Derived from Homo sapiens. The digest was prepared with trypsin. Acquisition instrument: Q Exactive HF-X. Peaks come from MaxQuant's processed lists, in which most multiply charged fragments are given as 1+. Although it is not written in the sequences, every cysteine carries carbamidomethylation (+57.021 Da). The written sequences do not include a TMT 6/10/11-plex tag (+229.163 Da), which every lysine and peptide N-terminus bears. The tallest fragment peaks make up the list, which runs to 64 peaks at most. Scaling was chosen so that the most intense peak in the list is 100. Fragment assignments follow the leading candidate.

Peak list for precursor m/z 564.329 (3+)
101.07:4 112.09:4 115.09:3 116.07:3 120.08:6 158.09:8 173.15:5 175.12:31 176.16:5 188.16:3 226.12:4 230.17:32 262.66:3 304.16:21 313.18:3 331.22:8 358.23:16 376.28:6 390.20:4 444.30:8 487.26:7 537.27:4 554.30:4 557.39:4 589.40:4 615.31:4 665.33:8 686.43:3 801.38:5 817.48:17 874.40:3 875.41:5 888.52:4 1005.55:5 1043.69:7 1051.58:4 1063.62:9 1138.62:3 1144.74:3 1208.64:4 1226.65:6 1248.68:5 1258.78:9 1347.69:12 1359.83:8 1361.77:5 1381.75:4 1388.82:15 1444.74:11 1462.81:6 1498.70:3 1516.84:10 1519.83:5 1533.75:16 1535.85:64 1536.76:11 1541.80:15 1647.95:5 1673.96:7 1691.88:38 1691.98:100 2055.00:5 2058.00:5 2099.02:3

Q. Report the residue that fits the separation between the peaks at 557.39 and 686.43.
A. Gap of 129.04 observed, consistent with residue mass 129.04 for glutamate (E).

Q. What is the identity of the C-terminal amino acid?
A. Arginine [R].

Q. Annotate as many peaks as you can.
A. y1 at 175.12 | y2 at 304.16 | y6 at 1005.55 | b1 at 331.22 | b2 at 444.30 | b3 at 557.39 | b4 at 686.43 | b5 at 1043.69 | b6 at 1144.74 | b7 at 1258.78 | y1-17 at 158.09 | R-17 immonium at 112.09 | whole tag at 230.17

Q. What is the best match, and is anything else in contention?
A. TLIEKTNEER (firm)